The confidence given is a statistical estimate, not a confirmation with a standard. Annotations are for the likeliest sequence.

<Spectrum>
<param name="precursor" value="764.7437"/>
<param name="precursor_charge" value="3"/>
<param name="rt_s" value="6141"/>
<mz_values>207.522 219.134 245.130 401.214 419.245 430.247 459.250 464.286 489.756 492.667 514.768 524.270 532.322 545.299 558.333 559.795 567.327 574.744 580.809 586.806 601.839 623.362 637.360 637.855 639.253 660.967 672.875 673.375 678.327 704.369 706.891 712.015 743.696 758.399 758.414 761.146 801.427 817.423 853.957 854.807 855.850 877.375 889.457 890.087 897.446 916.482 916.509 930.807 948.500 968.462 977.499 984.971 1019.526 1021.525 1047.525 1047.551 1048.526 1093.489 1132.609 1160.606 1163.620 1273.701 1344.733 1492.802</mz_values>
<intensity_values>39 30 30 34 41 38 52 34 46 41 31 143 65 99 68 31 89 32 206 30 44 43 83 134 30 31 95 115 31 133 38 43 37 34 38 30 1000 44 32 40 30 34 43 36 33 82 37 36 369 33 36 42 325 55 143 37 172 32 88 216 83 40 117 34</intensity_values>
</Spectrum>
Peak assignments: 419.245 y3 | 532.322 y4 | 704.369 y6 | 801.427 y7 | 401.214 y7(2+) | 948.500 y8 | 1019.526 y9 | 1132.609 y10 | 623.362 y11(2+) | 817.423 b8 | 916.482 b9 | 1047.525 b10 | 524.270 b10(2+) | 1160.606 b11 | 580.809 b11(2+) | 1273.701 b12 | 637.360 b12(2+) | 1344.733 b13 | 672.875 b13(2+) | 245.130 internal ML | 673.375 b13(2+) iso1 | 1048.526 b10 iso1
First choice: ASPIHPDVVMLIAFPGDILMR
Assignment confidence: 0.99
Error: -3.4 ppm | Cleavages seen: 10 of 20 | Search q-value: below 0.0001 | From protein: Excitatory amino acid transporter 2 (SLC1A2, P43004) | Neutral mass: 2291.209 Da | Specificity: one end was not made by the enzyme | Order not shown by the fragments: A1-V8, G16-D17, L19-R21

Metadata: This sample is of Homo sapiens origin. Recorded for this sample: material: cerebral cortex; clinical group: chronic traumatic encephalopathy; extract: sarkosyl-insoluble fraction. The peptides result from digestion with trypsin. Instrument for these spectra: timsTOF Pro.